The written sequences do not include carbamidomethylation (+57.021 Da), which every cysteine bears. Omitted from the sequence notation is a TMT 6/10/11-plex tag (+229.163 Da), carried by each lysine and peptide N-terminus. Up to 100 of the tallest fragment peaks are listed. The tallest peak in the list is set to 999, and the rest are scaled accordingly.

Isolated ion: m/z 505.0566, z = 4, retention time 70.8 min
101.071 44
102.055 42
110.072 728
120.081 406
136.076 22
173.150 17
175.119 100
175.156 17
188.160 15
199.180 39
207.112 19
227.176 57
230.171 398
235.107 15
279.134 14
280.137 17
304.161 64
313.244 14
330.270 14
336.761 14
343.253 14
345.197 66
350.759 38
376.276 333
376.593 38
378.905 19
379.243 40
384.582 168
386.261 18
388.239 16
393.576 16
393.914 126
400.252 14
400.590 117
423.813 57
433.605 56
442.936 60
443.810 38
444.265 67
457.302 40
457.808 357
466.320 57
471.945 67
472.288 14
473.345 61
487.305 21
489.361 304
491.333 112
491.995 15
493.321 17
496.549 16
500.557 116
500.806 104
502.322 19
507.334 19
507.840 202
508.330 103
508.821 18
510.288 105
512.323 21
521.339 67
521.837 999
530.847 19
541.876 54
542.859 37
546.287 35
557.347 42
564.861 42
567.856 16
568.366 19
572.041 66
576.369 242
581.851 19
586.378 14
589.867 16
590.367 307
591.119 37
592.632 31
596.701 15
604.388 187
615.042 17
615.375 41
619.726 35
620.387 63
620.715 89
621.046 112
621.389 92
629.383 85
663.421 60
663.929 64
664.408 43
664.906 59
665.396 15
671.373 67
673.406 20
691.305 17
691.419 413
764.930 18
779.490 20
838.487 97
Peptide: DVLKQHFSDLK - confident
Calculated mass: 2016.1976 Da | Precursor mass error: -0.2 ppm | Intensity explained: 61% | Bond coverage: 10 of 10 | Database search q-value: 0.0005 | From protein: Cytokine receptor-like factor 3 (Crlf3, Q9Z2L7) | Location: 53-63 | Species: Mus musculus | Observed mass: 2016.197 Da | Order not shown by the fragments: none
Fragment ions: [(101.071, "immonium Q"), (110.072, "immonium H"), (120.081, "immonium F"), (207.112, "int(FS-CO)"), (230.171, "whole tag"), (235.107, "int(FS)"), (345.197, "b1"), (376.276, "y1"), (393.914, "b6^3"), (442.936, "b7^3"), (444.265, "b2"), (457.808, "b4^2"), (471.945, "b8^3"), (489.361, "y2"), (500.557, "prec-H2O^4"), (500.806, "prec-H2O^4 13C"), (510.288, "b9^3"), (521.837, "b5^2"), (557.347, "b3"), (581.851, "b6-NH3^2"), (586.378, "y3-H2O"), (590.367, "b6^2"), (604.388, "y3"), (673.406, "y4-H2O"), (691.419, "y4"), (764.930, "b9^2"), (838.487, "y5")]

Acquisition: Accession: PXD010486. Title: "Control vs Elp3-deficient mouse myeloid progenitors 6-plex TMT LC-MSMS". The sample was obtained from Mus musculus. Protein digestion was performed with trypsin. Acquired on Q Exactive.